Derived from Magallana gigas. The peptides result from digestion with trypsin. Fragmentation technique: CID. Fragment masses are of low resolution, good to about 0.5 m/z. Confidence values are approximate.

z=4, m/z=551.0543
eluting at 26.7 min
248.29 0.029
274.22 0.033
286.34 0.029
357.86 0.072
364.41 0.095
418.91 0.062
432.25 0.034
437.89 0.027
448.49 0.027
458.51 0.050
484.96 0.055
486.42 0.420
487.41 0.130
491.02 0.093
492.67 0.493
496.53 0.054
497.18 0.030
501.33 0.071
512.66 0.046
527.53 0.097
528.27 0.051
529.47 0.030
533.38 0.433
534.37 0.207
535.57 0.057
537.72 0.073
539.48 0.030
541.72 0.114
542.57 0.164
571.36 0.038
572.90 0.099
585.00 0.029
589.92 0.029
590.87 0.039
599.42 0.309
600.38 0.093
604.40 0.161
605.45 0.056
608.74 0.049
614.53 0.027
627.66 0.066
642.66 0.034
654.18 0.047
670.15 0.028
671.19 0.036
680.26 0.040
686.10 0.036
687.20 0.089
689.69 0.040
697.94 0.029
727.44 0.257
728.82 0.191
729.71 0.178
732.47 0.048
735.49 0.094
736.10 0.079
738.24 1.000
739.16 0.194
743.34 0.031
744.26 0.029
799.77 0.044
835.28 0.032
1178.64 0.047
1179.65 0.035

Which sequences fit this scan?
AERELKPAKPYGEQATALTK (secure, 99%)

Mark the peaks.
- 248.29: y2
- 364.41: b6^2
- 432.25: y4
- 486.42: b4
- 487.41: b4 13C
- 491.02: b13^3
- 492.67: y14^3
- 533.38: y5
- 534.37: y5 13C
- 541.72: y10^2
- 571.36: a5
- 572.90: y16^3
- 589.92: y11^2
- 599.42: b5
- 600.38: b5 13C
- 604.40: y6
- 605.45: y6 13C
- 727.44: b6
- 732.47: y7
- 735.49: b13^2
- 738.24: y14^2
- 1178.64: y11
- 1179.65: y11 13C

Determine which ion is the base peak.
What appears at m/z 738.24 is y14^2, namely the last 14 residues (PAKPYGEQATALTK), charge 2+.

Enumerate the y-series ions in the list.
y2, y4, y5, y6, y7, y10, y11, y14 and y16.

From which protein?
F-ATPase gamma subunit (A0A8W8LM86), residues 53 to 72 (other genes whose proteins hold it: 1).

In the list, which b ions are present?
b4, b5, b6 and b13.